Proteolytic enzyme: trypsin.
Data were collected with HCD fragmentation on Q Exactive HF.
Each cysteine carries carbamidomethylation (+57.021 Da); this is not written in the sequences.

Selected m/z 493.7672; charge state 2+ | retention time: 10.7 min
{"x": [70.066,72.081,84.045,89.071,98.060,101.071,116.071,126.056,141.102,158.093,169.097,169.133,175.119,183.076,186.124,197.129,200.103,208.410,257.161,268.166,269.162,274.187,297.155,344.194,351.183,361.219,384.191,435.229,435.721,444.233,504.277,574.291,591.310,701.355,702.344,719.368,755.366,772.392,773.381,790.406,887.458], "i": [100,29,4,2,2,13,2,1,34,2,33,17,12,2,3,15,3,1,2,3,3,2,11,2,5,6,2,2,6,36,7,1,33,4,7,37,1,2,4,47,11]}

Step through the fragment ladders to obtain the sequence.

The precursor m/z of 493.7672 at charge 2+ translates to a neutral mass of 985.520 Da.

From a start of water plus a proton (19.018), the y ions read from the C-terminal end:
y1 175.119: +156.101 = R
y2 274.187: +99.068 = V
y3 361.219: +87.032 = S
y4 504.277: +143.058 = E(+14.02)
y5 591.310: +87.033 = S
y6 719.368: +128.058 = Q
y7 790.406: +71.038 = A
y8 887.458: +97.052 = P
Going from the last y ion to the whole peptide (MH+): 99.07 = V

Stepping through the b ions from the N-terminus, beginning from a proton (1.007):
b2 197.129: +196.122 = a gap that could be P + V
b3 268.166: +71.037 = A

Record: peptide VPAQSE(+14.02)SVR, matched; mass 985.519 Da, calculated.

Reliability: probable, 90%
Ions assigned: immonium P = 70.07; immonium V = 72.08; immonium Q-NH3 = 84.05; immonium Q = 101.07; int(PA-CO) = 141.10; y1-NH3 = 158.09; int(PA) = 169.10; a2 = 169.13; y1 = 175.12; b2 = 197.13; int(AQ) = 200.10; y2-NH3 = 257.16; b3 = 268.17; y2 = 274.19; int(PAQ) = 297.16; y3-NH3 = 344.19; y6-H2O 2+ = 351.18; y3 = 361.22; int(PAQS) = 384.19; y8-H2O 2+ = 435.23; y8-NH3 2+ = 435.72; y8 2+ = 444.23; y4 = 504.28; y5 = 591.31; y6-H2O = 701.36; y6-NH3 = 702.34; y6 = 719.37; y7-H2O = 772.39; y7-NH3 = 773.38; y7 = 790.41; y8 = 887.46